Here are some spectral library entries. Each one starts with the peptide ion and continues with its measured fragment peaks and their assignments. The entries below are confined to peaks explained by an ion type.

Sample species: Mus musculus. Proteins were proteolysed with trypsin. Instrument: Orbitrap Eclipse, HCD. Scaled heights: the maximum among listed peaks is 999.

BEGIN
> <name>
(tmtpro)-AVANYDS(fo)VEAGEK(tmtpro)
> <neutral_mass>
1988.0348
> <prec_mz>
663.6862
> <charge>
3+
m/z (Th)	Abundance	ion
136.075	578	imm. Y
229.118	52	int(VE)
279.097	73	int(YD)
305.214	319	tag ion
348.257	61	a1
376.251	339	b1
394.124	48	int(YDS(fo))
447.324	56	a2
451.319	847	y1
475.319	661	b2
546.357	485	b3
562.351	61	y2-18
580.364	100	y2
637.384	589	y3
660.400	999	b4
708.421	238	y4
823.462	92	b5
837.464	65	y5
938.489	113	b6
1053.516	164	b7
END
Certainty: 0.90

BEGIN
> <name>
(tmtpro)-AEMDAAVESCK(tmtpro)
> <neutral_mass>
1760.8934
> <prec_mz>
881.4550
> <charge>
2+
m/z (Th)	Abundance	ion
305.214	746	tag ion
348.257	249	a1
376.251	548	b1
451.319	672	y1
477.297	130	a2
505.293	363	b2
554.328	125	y2
636.332	120	b3
641.361	285	y3
751.361	999	b4
770.403	346	y4
822.396	538	b5
865.438	178	a6
893.435	620	b6
992.503	207	b7
1011.545	157	y7
1121.543	188	b8
1208.571	143	b9
END
Certainty: 0.99

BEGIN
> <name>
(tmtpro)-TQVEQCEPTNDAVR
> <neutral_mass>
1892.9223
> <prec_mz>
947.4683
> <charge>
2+
m/z (Th)	Abundance	ion
143.118	91	int(AV-28)
158.092	133	y1-17
171.113	82	int(AV)
175.119	694	y1
274.187	109	y2
305.214	129	tag ion
345.224	999	y3
406.261	346	b1
428.177	248	int(PTND)
460.250	142	y4
506.326	129	a2
534.320	549	b2
557.268	108	y5-17
633.390	166	b3
755.368	106	y7-17
762.433	216	b4
772.394	494	y7
993.497	153	b6
1004.441	101	y9
1122.543	118	b7
1132.505	164	y10
END
Certainty: 0.99